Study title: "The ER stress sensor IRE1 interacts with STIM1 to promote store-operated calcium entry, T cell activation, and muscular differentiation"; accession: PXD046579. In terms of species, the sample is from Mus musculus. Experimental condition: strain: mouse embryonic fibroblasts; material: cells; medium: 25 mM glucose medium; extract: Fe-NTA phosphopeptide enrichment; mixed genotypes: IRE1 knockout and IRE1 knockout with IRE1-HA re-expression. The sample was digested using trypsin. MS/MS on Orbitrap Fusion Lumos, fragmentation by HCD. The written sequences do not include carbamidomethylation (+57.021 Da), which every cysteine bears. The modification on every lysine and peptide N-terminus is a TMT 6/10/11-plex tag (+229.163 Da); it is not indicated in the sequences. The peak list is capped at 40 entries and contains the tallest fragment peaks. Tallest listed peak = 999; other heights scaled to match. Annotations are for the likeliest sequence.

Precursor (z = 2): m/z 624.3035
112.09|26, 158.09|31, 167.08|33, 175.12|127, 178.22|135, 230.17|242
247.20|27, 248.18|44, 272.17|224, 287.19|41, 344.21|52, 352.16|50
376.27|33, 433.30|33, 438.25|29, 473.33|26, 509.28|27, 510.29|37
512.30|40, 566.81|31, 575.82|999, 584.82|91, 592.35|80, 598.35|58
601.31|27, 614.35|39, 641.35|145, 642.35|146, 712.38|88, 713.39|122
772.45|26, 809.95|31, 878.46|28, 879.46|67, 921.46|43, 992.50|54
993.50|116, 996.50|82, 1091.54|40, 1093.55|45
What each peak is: 230.17 (tag ion), 272.17 (y2), 641.35 (b5), 175.12 (y1), 712.38 (b6), 344.21 (b2), 287.19 (b1), 512.30 (b4), 158.09 (y1-NH3), 438.25 (y4-H3PO4), 878.46 (b8-H3PO4), 509.28 (y5-H3PO4), 112.09 (imm. R-NH3)
Peptide: GGPAEAPS(ph)PR (very strong)
Mods: phosphorylation on S8; Precursor mass error: +1.2 ppm; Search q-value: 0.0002; Source protein: Transmembrane protein 245 (Tmem245, B1AZA5); Residues: 5-14; Taxon: Mus musculus; Precursor neutral mass: 1246.592 Da; Residues the ladder does not order: P3-A4, P7-S8